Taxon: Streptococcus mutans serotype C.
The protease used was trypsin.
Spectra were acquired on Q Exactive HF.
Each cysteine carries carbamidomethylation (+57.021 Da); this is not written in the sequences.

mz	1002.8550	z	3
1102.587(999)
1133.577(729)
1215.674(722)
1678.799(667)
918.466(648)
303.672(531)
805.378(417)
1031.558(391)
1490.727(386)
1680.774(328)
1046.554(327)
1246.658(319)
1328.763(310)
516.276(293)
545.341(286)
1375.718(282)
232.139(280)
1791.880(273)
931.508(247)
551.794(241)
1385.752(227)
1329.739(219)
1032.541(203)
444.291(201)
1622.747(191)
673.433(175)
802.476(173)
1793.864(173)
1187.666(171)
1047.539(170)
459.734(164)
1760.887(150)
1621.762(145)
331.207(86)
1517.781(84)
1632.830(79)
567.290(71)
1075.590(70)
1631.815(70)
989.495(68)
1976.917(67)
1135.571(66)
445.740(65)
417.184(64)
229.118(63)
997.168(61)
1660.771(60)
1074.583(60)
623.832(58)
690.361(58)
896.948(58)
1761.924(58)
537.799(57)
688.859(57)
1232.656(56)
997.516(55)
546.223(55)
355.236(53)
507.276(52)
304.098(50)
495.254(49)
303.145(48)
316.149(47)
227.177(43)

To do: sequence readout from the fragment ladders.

The precursor m/z of 1002.8550 at charge 3+ translates to a neutral mass of 3005.543 Da.

y series from the C-terminal end, starting value H2O + H+ (19.018):
y2 232.139: +213.121 = a gap, perhaps G + R, or N + V
y3 331.207: +99.068 = V
y4 444.291: +113.084 = L/I
y5 545.341: +101.050 = T
y6 673.433: +128.092 = K
y7 802.476: +129.043 = E
y8 931.508: +129.032 = E
y9 1046.554: +115.046 = D
y10 1133.577: +87.023 = S
y11 1246.658: +113.081 = L/I
y12 1375.718: +129.060 = E
y13 1490.727: +115.009 = D
y14 1621.762: +131.035 = M
y15 1678.799: +57.037 = G
y16 1791.880: +113.081 = L/I
Delta (MH+ - last y): 1214.67 = an unassigned stretch

b-ion series, N-terminus onward, starting at 1.007 (a proton):
b ion 690.361: +689.354 = an unassigned stretch
b ion 805.378: +115.017 = D
b ion 918.466: +113.088 = L/I
b ion 1031.558: +113.092 = L/I
b ion 1102.587: +71.029 = A
b ion 1215.674: +113.087 = L/I
b ion 1328.763: +113.089 = L/I
b ion 1760.887: +432.124 = an unassigned stretch

Putting the steps together: [689.354 Da]DLLALLGMDELSDEEKTLV[213.121 Da]. This is not a full sequence. L = Leu or Ile.

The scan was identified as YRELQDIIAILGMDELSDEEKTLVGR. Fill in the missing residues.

- YRELQ: calculated 689.350, observed 689.354
- GR: calculated 213.123, observed 213.121
Total: 3005.538 Da calculated, 3005.543 Da from the precursor.

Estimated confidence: 0.99
Fragment annotation: 227.177: II internal, 229.118: DI internal, 232.139: y2, 303.145: b2-NH3, 316.149: LSD internal, 331.207: y3, 444.291: y4, 459.734: b7++, 507.276: b8-H2O++, 516.276: b8++, 545.341: y5, 551.794: b9++, 567.290: y10++, 623.832: y11++, 673.433: y6, 690.361: b5, 802.476: y7, 805.378: b6, 918.466: b7, 931.508: y8, 997.168: parent-NH3+++, 1031.558: b8, 1046.554: y9, 1102.587: b9, 1133.577: y10, 1215.674: b10, 1246.658: y11, 1328.763: b11, 1375.718: y12, 1385.752: b12, 1490.727: y13, 1621.762: y14, 1631.815: b14, 1632.830: b14 13C, 1660.771: y15-H2O, 1678.799: y15, 1760.887: b15, 1791.880: y16